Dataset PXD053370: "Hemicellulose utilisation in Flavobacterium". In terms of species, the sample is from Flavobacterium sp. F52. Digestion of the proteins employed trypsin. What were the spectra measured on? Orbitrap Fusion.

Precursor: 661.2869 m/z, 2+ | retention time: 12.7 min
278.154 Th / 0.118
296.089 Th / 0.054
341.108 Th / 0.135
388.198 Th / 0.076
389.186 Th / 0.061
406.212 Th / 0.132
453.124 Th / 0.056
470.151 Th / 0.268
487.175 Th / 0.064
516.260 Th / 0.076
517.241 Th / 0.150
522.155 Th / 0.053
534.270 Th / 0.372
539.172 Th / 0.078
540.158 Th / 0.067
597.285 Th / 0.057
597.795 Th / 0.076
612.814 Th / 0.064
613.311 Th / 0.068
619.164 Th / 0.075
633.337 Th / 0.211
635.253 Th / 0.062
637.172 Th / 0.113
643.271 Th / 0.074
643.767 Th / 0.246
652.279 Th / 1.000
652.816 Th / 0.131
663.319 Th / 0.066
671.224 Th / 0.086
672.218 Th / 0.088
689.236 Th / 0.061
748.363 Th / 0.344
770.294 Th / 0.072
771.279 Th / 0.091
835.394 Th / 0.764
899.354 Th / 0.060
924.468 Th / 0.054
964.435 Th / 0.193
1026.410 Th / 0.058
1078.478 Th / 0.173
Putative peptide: QDNESDVQQMK (0.99)
Elemental formula: C51H84N16O23S | Monoisotopic mass: 1320.5616 Da | Share of listed intensity explained: 75% | Observed mass: 1320.559 Da | Order not fixed by the main ion series: Q1-D2, M10-K11
Annotated peaks: 652.279 (prec-H2O^2), 835.394 (y7), 534.270 (y4), 748.363 (y6), 470.151 (b4-NH3), 633.337 (y5), 964.435 (y8), 1078.478 (y9), 517.241 (y4-NH3), 341.108 (b3-NH3), 406.212 (y3), 278.154 (y2), 771.279 (b7-NH3), 671.224 (b6-H2O), 516.260 (y4-H2O), 388.198 (y3-H2O), 770.294 (b7-H2O), 487.175 (b4), 689.236 (b6), 389.186 (y3-NH3), 1026.410 (b9-H2O)